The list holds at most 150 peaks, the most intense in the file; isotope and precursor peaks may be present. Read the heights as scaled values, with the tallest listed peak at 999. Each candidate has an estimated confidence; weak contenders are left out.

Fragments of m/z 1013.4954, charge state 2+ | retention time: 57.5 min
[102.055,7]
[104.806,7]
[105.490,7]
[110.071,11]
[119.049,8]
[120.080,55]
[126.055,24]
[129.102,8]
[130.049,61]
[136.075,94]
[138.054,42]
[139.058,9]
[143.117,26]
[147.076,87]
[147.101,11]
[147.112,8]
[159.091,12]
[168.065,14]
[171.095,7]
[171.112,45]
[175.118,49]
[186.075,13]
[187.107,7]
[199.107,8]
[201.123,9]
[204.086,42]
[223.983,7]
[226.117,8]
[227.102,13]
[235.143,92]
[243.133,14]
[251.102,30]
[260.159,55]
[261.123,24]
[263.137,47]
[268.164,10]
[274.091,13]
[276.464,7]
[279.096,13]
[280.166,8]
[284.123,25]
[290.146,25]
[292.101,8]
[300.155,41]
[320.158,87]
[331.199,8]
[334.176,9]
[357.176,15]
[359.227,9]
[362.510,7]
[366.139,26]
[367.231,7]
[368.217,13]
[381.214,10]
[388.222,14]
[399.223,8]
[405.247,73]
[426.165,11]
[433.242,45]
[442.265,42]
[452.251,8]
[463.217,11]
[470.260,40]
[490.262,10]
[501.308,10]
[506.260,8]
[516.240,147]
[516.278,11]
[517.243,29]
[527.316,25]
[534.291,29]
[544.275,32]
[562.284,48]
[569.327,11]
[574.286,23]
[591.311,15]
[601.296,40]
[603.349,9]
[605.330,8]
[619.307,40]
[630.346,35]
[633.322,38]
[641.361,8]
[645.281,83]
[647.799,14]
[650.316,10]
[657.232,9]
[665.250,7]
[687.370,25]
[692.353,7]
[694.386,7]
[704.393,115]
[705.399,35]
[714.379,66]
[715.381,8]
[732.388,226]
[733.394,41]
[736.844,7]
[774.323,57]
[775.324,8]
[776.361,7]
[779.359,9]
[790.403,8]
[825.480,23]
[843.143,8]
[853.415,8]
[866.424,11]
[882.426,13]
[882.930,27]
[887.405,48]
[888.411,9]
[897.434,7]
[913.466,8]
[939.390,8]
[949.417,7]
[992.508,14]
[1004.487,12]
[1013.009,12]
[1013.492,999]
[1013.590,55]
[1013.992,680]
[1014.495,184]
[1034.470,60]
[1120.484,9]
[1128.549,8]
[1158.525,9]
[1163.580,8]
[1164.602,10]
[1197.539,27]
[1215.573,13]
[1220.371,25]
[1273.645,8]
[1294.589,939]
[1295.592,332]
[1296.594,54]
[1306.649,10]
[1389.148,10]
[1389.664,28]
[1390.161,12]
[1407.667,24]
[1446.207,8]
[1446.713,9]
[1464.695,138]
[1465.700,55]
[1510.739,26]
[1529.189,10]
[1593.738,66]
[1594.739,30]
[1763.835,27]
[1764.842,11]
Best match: YVGLEGLPYFLEEPEDR
Confidence: very strong
Close rivals: n/a
Precursor mass error: +1.5 ppm | Matched intensity: 81% | Protein's organism: Homo sapiens | Stretches of unproven order: Y1-V2, P14-E15
Fragment ions: 102.055 = E immonium | 120.080 = F immonium | 136.075 = Y immonium | 143.117 = internal-GL-CO | 171.112 = internal-GL | 175.118 = y1 | 199.107 = internal-EP-CO | 227.102 = internal-EP | 235.143 = a2 | 243.133 = internal-LE | 261.123 = internal-PY | 263.137 = b2 | 268.164 = internal-GLP | 290.146 = y2 | 300.155 = internal-GLE | 320.158 = b3 | 357.176 = internal-GLEG | 399.223 = internal-VGLE | 405.247 = a4 | 433.242 = b4 | 516.240 = y4 | 517.243 = y4 iso1 | 534.291 = a5 | 544.275 = b5-H2O | 562.284 = b5 | 591.311 = a6 | 601.296 = b6-H2O | 619.307 = b6 | 645.281 = y5 | 647.799 = y10++ | 650.316 = internal-PYFLE | 704.393 = a7 | 705.399 = a7 iso1 | 714.379 = b7-H2O | 715.381 = b7-H2O iso1 | 732.388 = b7 | 733.394 = b7 iso1 | 774.323 = y6 | 775.324 = y6 iso1 | 779.359 = internal-PYFLEE | 882.426 = y15++ | 882.930 = y15++ iso1 | 887.405 = y7 | 888.411 = y7 iso1 | 992.508 = b9 | 1004.487 = p-H2O++ | 1013.492 = p++ | 1013.992 = p++ iso1 | 1014.495 = p++ iso2 | 1034.470 = y8 | 1197.539 = y9 | 1294.589 = y10 | 1295.592 = y10 iso1 | 1296.594 = y10 iso2 | 1389.664 = y11-H2O | 1407.667 = y11 | 1464.695 = y12 | 1465.700 = y12 iso1 | 1510.739 = b13 | 1593.738 = y13 | 1594.739 = y13 iso1 | 1763.835 = y15 | 1764.842 = y15 iso1

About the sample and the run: The analysed material came from Homo sapiens. Fragmentation technique: HCD.